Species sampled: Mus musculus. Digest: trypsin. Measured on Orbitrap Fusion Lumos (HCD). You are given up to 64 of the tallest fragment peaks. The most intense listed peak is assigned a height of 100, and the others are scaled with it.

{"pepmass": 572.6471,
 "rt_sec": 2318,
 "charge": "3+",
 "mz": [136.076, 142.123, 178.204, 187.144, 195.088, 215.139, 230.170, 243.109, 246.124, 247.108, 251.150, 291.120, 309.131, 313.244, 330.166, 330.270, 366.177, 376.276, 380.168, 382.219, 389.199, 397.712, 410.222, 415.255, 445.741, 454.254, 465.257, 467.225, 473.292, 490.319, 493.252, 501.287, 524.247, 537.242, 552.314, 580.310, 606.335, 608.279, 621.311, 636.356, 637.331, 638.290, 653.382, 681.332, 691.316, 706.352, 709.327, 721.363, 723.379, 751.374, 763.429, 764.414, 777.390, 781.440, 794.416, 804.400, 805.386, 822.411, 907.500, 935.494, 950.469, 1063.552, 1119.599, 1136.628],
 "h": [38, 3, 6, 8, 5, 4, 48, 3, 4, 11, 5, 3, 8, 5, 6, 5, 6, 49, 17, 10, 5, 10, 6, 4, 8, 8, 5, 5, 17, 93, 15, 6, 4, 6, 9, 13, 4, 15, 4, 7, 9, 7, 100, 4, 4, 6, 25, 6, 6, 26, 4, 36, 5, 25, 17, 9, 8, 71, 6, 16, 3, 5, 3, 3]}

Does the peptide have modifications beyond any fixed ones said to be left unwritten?
Reportable modification: yes; a TMT 6/10/11-plex tag on K13.

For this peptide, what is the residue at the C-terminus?
It is lysine (K).

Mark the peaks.
136.076 immonium Y | 187.144 a2 | 195.088 internal HG | 215.139 b2 | 230.170 intact tag | 243.109 internal GNA | 251.150 internal IH | 309.131 internal HGN | 330.166 b3 | 366.177 internal DIH | 376.276 y1 | 380.168 internal HGNA | 467.225 internal TDIH | 473.292 y2-NH3 | 490.319 y2 | 552.314 a5 | 580.310 b5 | 636.356 y3-NH3 | 637.331 b6 | 653.382 y3 | 723.379 a7 | 751.374 b7 | 763.429 y4-H2O | 764.414 y4-NH3 | 781.440 y4 | 794.416 a8 | 804.400 b8-H2O | 805.386 b8-NH3 | 822.411 b8 | 907.500 a9 | 935.494 b9 | 1063.552 b10 | 1119.599 y8-NH3 | 1136.628 y8

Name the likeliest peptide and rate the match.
{"LTDIHGNALQYNK[TMT6plex]": 0.98}

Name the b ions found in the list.
b2, b3, b5, b6, b7, b8, b9 and b10.

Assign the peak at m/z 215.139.
The ion at m/z 215.139 is b2, corresponding to the first 2 residues (LT), charge 1+.